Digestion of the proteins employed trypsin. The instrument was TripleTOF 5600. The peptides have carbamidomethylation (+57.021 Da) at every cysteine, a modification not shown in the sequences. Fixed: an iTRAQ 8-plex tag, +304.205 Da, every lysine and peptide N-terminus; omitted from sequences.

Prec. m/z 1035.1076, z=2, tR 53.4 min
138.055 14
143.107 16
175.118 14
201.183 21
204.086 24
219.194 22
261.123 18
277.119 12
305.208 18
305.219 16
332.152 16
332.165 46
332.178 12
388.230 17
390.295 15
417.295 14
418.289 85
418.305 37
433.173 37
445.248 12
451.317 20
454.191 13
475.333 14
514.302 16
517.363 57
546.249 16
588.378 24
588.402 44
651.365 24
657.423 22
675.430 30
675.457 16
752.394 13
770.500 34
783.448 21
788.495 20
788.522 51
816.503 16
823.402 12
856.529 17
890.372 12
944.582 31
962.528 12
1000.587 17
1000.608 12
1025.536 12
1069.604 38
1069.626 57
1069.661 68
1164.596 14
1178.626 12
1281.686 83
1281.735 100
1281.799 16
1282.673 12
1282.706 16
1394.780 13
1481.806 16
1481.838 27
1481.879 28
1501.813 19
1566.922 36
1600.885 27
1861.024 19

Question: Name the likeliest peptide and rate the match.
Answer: LVASLPDGGVLLLENVR
Estimated confidence: firm
Alternatives: -

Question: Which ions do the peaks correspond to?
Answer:
y1: 175.12
y3: 388.23
y7: 856.53
y10: 1069.63
y12: 1281.74
y13: 1394.78
y14: 1481.84
b1: 418.29
b2: 517.36
b3: 588.40
b4: 675.43
b5: 788.52
b7: 1000.61
b4-H2O: 657.42
b5-H2O: 770.50
a1: 390.30
cleaved tag: 305.21

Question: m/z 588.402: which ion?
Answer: m/z 588.402 is assigned as b3, that is, the first 3 residues (LVA), charge 1+.